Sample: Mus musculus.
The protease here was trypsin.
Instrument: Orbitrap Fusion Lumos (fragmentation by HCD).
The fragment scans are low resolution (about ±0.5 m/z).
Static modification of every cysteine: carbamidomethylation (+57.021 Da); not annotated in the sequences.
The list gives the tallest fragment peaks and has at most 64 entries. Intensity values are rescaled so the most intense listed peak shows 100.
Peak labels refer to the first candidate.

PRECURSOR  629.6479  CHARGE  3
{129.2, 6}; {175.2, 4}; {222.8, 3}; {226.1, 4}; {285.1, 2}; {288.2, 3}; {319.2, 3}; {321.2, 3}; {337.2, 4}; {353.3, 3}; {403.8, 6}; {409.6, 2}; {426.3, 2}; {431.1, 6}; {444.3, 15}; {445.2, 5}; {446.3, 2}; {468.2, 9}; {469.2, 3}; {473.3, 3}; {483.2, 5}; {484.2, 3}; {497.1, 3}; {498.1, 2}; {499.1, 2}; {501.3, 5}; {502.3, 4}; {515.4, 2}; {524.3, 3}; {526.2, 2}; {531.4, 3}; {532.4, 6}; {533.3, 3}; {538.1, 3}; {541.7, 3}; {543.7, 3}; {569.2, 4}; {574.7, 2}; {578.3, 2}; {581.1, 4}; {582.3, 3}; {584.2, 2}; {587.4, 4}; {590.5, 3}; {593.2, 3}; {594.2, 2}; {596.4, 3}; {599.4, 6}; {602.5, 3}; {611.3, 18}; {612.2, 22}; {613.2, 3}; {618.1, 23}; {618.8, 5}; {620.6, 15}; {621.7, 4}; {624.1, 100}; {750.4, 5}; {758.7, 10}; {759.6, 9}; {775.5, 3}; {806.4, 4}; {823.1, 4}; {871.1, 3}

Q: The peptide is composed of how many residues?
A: It contains 17 residues.

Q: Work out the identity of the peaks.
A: [(321.2, "y3"), (468.2, "b4"), (469.2, "b4 isotope"), (596.4, "b5"), (758.7, "y14++"), (806.4, "y8")]

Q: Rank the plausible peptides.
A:
  QNKPQKQNDGQGKDSSK [near certain, 99%]

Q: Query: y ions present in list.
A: y3, y8 and y14.

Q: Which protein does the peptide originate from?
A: Bifunctional glutamate/proline--tRNA ligase (Eprs1, Q8CGC7), residues 975 to 991.

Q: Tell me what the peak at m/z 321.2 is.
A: mz=321.2; ion=y3; description=the last 3 residues (SSK), charge 1+